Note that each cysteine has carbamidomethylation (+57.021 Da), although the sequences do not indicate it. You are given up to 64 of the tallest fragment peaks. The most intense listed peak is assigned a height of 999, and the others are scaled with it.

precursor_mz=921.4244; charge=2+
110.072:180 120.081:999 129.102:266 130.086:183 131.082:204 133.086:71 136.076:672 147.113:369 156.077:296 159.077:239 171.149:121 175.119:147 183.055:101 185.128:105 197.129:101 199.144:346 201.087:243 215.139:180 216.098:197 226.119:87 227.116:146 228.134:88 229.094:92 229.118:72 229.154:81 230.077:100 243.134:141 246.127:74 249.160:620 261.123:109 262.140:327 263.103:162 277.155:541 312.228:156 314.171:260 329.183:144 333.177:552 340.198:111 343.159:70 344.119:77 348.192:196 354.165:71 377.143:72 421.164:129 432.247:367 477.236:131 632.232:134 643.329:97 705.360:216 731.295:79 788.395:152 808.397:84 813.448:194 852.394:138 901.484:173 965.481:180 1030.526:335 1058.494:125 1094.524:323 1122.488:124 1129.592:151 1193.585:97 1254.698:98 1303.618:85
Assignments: 147.113: y1 | 262.140: y2 | 333.177: y3 | 432.247: y4 | 705.360: y6 | 852.394: y7 | 965.481: y8 | 1094.524: y9 | 1193.585: y10 | 159.077: b2 | 129.102: y1-H2O | 130.086: y1-NH3 | 788.395: y7-CH4SO | 901.484: y8-CH4SO | 1030.526: y9-CH4SO | 1129.592: y10-CH4SO | 632.232: b6-NH3 | 731.295: b7-NH3 | 131.082: a2 | 343.159: int(NVE) | 344.119: int(DNN) | 377.143: int(FDN) | 120.081: immonium F
Likeliest peptide: SAFDNNVELM[Oxidation]CIVADK
ID confidence: 99%
Mods: oxidation on M10 | Calculated mass: 1840.8335 Da | Matched intensity: 45% | Cleavages seen: 10 of 15

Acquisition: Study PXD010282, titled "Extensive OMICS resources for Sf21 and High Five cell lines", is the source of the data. Species in the dataset: Spodoptera frugiperda and Trichoplusia ni. Sample details: strain: Sf21; material: cells; extract: tryptic peptides, high pH reversed-phase prefractionated; method: MaxQuant Andromeda peak list, HCD FTMS. The digest was prepared with trypsin. Peaks come from MaxQuant's processed lists, in which most multiply charged fragments are given as 1+.